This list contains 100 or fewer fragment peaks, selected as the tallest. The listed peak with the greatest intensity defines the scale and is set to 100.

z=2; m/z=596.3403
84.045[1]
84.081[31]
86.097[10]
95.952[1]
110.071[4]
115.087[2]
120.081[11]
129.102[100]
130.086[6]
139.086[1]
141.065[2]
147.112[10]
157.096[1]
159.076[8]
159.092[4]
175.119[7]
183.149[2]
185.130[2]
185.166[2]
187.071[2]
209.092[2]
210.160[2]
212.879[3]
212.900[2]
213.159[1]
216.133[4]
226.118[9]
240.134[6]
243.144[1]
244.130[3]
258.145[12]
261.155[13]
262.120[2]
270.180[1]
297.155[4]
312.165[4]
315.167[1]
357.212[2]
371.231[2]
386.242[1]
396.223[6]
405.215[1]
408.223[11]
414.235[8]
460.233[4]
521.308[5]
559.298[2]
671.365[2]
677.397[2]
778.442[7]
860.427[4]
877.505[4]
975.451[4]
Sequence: GEKVTGVIFNK
Estimated probability: 0.99
Competing matches: none close
Error: +0.1 ppm; Explained intensity: 77%; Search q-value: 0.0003; Observed mass: 1190.666 Da
What each peak is: 129.102 is y1-H2O | 84.081 is imm(K-NH3) | 261.155 is y2 | 258.145 is b5++ | 408.223 is y3 | 120.081 is imm(F) | 147.112 is y1 | 86.097 is imm(L/I) | 414.235 is b4 | 159.076 is a2 | 778.442 is y7 | 396.223 is b4-H2O | 130.086 is y1-NH3 | 521.308 is y4 | 877.505 is y8 | 297.155 is b3-H2O | 244.130 is y2-NH3 | 357.212 is int EKV | 677.397 is y6 | 371.231 is int TGVI | 187.071 is b2 | 671.365 is b7 | 270.180 is int GVI | 243.144 is y2-H2O | 315.167 is b3 | 84.045 is imm(E-H2O) | 386.242 is a4

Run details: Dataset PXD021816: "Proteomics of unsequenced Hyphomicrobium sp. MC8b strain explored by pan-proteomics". The material is from Hyphomicrobium sp. MC8b. Cell pellets lysed in LDS buffer with bead beating; short SDS-PAGE, single gel band in-gel trypsin digestion; nanoLC C18 90-min gradient on Q Exactive HF, Top20 data-dependent HCD, label-free quantification. Recorded for this sample: strain: MC8b; material: cells; medium: mineral minimal medium; time: exponential phase; genome: PRJEB40967. The peptides come from proteins digested with trypsin. Recorded on Q Exactive HF.